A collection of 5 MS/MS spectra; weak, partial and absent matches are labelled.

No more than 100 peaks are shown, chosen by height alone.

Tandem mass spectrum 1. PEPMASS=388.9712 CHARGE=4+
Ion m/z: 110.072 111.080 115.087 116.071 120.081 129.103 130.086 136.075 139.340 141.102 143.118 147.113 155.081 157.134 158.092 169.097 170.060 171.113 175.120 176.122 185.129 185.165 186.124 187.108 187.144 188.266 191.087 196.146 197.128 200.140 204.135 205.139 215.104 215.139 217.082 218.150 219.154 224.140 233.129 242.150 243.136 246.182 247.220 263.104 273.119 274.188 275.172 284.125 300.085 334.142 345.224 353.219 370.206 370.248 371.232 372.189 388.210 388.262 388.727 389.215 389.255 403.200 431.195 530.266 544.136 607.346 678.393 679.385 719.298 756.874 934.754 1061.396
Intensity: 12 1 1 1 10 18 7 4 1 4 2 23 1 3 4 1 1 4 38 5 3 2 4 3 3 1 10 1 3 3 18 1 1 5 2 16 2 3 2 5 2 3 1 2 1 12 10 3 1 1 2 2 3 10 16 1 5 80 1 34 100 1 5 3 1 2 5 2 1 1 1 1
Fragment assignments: nothing assigned
Candidate: no reliable match

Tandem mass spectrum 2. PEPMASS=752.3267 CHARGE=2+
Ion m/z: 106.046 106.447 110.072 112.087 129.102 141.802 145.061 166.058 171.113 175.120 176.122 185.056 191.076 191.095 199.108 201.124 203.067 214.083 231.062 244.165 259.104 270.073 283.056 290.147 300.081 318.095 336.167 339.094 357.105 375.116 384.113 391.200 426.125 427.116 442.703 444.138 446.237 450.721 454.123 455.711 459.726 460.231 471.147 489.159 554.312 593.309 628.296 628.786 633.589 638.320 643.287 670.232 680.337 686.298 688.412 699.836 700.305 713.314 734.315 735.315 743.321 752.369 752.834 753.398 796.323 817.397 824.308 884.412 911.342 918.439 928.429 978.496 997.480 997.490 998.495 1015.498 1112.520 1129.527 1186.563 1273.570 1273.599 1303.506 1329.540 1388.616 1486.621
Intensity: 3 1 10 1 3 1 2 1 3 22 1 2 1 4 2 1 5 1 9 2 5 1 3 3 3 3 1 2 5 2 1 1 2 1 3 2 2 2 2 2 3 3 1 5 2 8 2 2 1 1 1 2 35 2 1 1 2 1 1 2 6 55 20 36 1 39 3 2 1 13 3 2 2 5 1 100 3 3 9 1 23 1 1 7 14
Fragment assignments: nothing assigned
Candidate: none found

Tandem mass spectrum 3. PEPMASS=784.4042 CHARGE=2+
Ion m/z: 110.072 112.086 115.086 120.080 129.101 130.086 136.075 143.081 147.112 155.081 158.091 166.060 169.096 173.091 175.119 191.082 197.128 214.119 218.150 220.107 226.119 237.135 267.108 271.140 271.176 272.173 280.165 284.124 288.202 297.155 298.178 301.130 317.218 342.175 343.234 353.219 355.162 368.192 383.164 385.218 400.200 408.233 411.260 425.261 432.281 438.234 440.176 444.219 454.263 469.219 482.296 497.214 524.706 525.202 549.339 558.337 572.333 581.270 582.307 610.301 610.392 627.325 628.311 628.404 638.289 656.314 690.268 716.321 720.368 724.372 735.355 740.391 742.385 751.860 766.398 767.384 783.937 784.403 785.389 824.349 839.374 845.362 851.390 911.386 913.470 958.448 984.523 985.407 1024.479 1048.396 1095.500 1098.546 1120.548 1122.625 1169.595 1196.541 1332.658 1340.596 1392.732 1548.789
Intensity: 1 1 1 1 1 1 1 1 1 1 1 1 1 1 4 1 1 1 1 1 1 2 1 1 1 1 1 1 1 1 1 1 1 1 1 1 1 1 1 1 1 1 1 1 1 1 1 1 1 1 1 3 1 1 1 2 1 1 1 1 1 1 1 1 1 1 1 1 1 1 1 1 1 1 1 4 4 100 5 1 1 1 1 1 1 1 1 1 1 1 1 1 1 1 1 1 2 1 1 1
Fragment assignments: nothing assigned
Candidate: unidentified

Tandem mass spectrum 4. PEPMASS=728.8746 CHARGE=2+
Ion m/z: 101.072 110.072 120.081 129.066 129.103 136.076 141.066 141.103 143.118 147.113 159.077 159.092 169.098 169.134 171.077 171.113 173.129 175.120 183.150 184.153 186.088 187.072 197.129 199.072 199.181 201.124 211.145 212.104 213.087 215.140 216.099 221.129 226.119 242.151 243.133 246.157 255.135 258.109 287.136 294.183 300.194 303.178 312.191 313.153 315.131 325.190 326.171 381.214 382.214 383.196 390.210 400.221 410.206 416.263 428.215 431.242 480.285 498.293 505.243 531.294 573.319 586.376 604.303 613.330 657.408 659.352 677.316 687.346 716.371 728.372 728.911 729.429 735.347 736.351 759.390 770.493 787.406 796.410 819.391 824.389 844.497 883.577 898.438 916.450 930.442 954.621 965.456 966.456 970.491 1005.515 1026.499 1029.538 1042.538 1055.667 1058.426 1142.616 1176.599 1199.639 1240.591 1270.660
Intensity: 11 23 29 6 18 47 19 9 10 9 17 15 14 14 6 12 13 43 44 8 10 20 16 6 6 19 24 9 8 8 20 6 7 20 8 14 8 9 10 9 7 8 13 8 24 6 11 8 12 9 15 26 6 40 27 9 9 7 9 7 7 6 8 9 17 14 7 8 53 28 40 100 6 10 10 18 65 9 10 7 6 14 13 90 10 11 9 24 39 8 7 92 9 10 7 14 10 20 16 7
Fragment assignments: nothing assigned
Candidate: unknown

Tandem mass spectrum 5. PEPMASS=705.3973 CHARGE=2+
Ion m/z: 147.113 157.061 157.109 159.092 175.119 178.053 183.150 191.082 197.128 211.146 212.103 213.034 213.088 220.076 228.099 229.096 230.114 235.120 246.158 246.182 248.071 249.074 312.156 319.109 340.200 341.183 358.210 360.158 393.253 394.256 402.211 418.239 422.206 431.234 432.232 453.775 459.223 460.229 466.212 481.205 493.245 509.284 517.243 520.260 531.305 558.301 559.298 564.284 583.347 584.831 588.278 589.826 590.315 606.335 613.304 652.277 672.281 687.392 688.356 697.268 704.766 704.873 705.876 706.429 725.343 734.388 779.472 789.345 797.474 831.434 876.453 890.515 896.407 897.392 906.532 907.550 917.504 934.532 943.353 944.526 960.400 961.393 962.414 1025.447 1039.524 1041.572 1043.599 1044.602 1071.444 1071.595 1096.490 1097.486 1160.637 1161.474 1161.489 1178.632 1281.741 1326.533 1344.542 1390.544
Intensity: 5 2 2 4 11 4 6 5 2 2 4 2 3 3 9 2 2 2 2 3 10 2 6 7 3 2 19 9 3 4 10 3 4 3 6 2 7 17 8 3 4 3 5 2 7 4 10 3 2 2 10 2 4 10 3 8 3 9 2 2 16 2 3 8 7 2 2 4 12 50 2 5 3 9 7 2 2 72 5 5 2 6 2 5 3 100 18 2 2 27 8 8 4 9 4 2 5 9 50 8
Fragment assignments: nothing assigned
Candidate: no confident match

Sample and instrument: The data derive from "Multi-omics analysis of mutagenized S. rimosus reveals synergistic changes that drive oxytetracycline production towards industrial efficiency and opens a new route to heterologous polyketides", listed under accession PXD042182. This one is from Streptomyces rimosus subsp. rimosus. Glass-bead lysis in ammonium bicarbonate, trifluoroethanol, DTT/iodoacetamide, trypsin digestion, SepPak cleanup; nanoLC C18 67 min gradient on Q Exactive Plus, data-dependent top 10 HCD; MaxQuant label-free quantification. Digestion was done with trypsin. Note that fragments of known charge are reported as if singly charged.